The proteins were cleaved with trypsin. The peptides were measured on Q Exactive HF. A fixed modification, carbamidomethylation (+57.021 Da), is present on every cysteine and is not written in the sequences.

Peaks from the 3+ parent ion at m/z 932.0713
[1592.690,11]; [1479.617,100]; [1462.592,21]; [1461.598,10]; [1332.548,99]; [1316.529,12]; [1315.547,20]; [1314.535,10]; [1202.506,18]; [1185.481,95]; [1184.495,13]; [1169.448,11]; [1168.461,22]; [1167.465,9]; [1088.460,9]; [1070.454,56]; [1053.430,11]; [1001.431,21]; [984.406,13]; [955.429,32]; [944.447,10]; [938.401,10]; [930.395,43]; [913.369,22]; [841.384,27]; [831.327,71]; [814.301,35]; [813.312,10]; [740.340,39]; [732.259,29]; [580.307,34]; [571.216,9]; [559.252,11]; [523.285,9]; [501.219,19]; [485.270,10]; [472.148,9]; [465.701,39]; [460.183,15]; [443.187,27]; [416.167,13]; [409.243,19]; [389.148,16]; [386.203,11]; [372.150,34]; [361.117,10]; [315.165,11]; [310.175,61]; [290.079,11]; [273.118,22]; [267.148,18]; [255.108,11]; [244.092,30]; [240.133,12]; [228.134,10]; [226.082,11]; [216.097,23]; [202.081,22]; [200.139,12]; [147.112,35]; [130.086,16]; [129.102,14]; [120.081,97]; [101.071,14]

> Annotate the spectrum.
1479.617	y12
1332.548	y11
120.081	F immonium
1185.481	y10
831.327	b7
310.175	y2
1070.454	y9
930.395	b8
740.340	y6
147.112	y1
814.301	b7-17
580.307	y5
372.150	b3
955.429	y8
244.092	b2
732.259	b6
443.187	b4
841.384	y7
216.097	a2
1168.461	y10-17
202.081	internal SN
273.118	internal ASN
913.369	b8-17
1462.592	y12-17
1001.431	b9
409.243	y3
1202.506	b11
130.086	y1-17
389.148	internal CEV
460.183	internal ACEV
129.102	y1-18
101.071	Q immonium
984.406	b9-17
1184.495	b11-18
200.139	internal NI-28
290.079	internal CE
1053.430	y9-17
1592.690	y13
226.082	b2-18
255.108	internal ASN-18
386.203	internal ASNI
315.165	internal SNI
361.117	internal ACE
938.401	y8-17
228.134	internal NI
1461.598	y12-18
1314.535	y11-18
813.312	b7-18
1088.460	b10
523.285	y4
1167.465	y10-18

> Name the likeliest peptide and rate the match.
NEQACEVVASNIFFDDNTCGNVYK
Estimated probability: 99%

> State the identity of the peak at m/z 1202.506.
That's b11 at m/z 1202.506, in other words the first 11 residues (NEQACEVVASN), charge 1+.

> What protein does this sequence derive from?
Cuticle collagen 1-like (LOC116299669, A0A6P8IDG1, Actinia tenebrosa), residues 227 to 250.